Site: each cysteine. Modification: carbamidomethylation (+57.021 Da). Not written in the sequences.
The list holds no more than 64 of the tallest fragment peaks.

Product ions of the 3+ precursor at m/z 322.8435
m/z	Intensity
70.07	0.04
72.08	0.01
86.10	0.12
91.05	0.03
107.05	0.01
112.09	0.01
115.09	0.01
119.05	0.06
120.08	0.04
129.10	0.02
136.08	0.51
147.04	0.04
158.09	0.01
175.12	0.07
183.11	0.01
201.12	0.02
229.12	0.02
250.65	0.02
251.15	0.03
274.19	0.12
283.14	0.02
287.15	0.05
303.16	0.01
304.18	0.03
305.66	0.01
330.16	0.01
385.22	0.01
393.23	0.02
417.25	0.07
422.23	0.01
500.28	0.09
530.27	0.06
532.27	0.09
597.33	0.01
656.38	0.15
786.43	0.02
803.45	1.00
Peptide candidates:
1. YFRPEVR (prob. 0.99)
PTMs: none | Molecular formula: C45H67N13O11 | Monoisotopic mass: 965.5083 Da | Precursor mass error: +0.4 ppm | Share of listed intensity explained: 79%
Ion assignments: P immonium (70.07), V immonium (72.08), R-NH3 immonium (112.09), F immonium (120.08), Y immonium (136.08), y1-NH3+ (158.09), y1+ (175.12), int EV-CO (201.12), int EV (229.12), y4++ (250.65), y2+ (274.19), a2+ (283.14), int FR (304.18), y3-H2O+ (385.22), y6-H2O++ (393.23), y4+ (500.28), int FRPE (530.27), y5+ (656.38), y6-NH3+ (786.43), y6+ (803.45)

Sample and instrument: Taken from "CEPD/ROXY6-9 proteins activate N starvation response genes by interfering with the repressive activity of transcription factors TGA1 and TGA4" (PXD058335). The sample was obtained from Arabidopsis thaliana. Conditions of this sample: strain: Col-0; material: root; treatment: biotin 150 µM, 1 h; extract: streptavidin pull-down of biotinylated proteins. The peptides come from proteins digested with trypsin. The data come from Q Exactive HF. These are deconvoluted peaks, so an ion of higher charge, the precursor included, can appear at its 1+ m/z.